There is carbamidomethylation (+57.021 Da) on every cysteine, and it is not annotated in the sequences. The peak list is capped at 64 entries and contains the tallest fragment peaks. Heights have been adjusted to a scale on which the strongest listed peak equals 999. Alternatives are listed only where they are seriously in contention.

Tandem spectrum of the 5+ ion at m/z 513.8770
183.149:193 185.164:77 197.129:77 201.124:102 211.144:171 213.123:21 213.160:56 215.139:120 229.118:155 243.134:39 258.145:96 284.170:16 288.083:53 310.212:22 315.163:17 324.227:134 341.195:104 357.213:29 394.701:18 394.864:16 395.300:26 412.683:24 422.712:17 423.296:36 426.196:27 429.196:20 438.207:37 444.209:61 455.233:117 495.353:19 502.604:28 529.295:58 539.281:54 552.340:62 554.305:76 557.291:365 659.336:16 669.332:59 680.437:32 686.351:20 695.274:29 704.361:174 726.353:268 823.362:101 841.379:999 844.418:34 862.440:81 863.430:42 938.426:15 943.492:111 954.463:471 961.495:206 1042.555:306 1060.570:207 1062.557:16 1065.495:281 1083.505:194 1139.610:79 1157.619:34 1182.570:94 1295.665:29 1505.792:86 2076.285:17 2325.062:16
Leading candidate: KGEELFTGVVPILVELDGDVNGHK
Certainty: 0.99
Modifications: none | Formula: C115H185N29O37 | Monoisotopic mass: 2564.3486 Da | Share of listed intensity explained: 96% | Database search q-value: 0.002 | Protein: Green fluorescent protein (GFP, P42212) | Protein positions: 3-26 | Residues the ladder does not order: K1-E3, T7-G8, H23-K24
Fragment annotation: y2 at 284.170; y3 at 341.195; y4 at 455.233; y5 at 554.305; y6 at 669.332; y7 at 726.353; y8 at 841.379; y9 at 954.463; y10 at 1083.505; y11 at 1182.570; y11^3 at 394.864; y12 at 1295.665; y14 at 1505.792; y14^3 at 502.604; b3 at 315.163; b4 at 444.209; b5 at 557.291; b6 at 704.361; b8 at 862.440; b9 at 961.495; b10 at 1060.570; b11 at 1157.619; y4-NH3 at 438.207; y8-H2O at 823.362; y8-NH3^2 at 412.683; y10-H2O at 1065.495; b4-H2O at 426.196; b5-H2O at 539.281; b6-H2O at 686.351; b7-NH3^2 at 394.701; b8-H2O at 844.418; b8-H2O^2 at 422.712; b9-H2O at 943.492; b10-H2O at 1042.555; b11-H2O at 1139.610; a5 at 529.295; internal-PI-CO at 183.149; internal-LV-CO at 185.164; internal-VP at 197.129; internal-VE-CO at 201.124; internal-PI at 211.144; internal-LV at 213.160; internal-EL-CO at 215.139; internal-VE at 229.118; internal-EL at 243.134; internal-TGV at 258.145; internal-DGD at 288.083; internal-VPI at 310.212; internal-PIL at 324.227; internal-TGVV at 357.213; internal-VPIL at 423.296; internal-GEEL at 429.196; internal-PILVE at 552.340

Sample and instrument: The sample was sourced from Flavobacterium johnsoniae. Recorded for this sample: strain: CJ1827 (streptomycin-resistant derivative of ATCC 17061); material: cell lysate; medium: Casitone Yeast Extract (CYE); extract: anti-GFP co-immunoprecipitation after DSSO cross-linking. Proteins were subjected to digestion with trypsin. Instrument: Q Exactive Plus. Charge deconvolution was applied to those fragments whose charge was readable.